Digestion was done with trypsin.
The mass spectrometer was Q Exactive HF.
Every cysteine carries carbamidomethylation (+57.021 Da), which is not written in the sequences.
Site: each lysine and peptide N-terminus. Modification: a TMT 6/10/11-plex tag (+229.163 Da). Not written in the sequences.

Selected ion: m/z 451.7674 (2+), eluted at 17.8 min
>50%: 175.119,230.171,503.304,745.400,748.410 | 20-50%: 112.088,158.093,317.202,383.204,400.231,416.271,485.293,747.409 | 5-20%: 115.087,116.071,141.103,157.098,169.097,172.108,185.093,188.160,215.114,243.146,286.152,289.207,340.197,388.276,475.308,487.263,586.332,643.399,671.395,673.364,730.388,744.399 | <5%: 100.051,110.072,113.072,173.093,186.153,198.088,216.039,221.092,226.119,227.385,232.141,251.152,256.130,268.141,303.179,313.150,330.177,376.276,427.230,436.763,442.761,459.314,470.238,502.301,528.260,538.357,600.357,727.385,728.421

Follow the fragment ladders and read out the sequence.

For precursor m/z 451.7674 and charge 2+: neutral mass 901.520 Da.

Reading from the C-terminal end, the y series starts at water plus a proton (19.018):
y1 175.119: +156.101 = R
y2 232.141: +57.022 = G
y3 303.179: +71.038 = A
y4 400.231: +97.052 = P
y5 487.263: +87.032 = S
y6 586.332: +99.069 = V
From the last y ion to the intact peptide (MH+): 316.20 = S with the terminal +229.16

b fragments, read from the N-terminus, starting with one proton (1.007):
b1 317.202: +316.195 = S with the terminal +229.16
b2 416.271: +99.069 = V
b3 503.304: +87.033 = S
b4 600.357: +97.053 = P
b5 671.395: +71.038 = A
b6 728.421: +57.026 = G
How far from the last b ion to MH+ minus water? 156.10 = R

SVSPAGR is the matched peptide, and its calculated mass is 901.518 Da.

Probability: 99%
Marked peaks: 112.088 imm R-NH3, 141.103 internal-PA-CO, 157.098 internal-SP-CO, 158.093 y(1)-NH3, 169.097 internal-PA, 175.119 y(1), 185.093 internal-SP, 215.114 y(2)-NH3, 226.119 internal-PAG, 230.171 cleaved tag, 232.141 y(2), 256.130 internal-SPA, 286.152 y(3)-NH3, 289.207 a(1), 303.179 y(3), 313.150 internal-SPAG, 317.202 b(1), 383.204 y(4)-NH3, 388.276 a(2), 400.231 y(4), 416.271 b(2), 442.761 p-H2O++, 470.238 y(5)-NH3, 475.308 a(3), 485.293 b(3)-H2O, 487.263 y(5), 503.304 b(3), 586.332 y(6), 600.357 b(4), 643.399 a(5), 671.395 b(5), 728.421 b(6)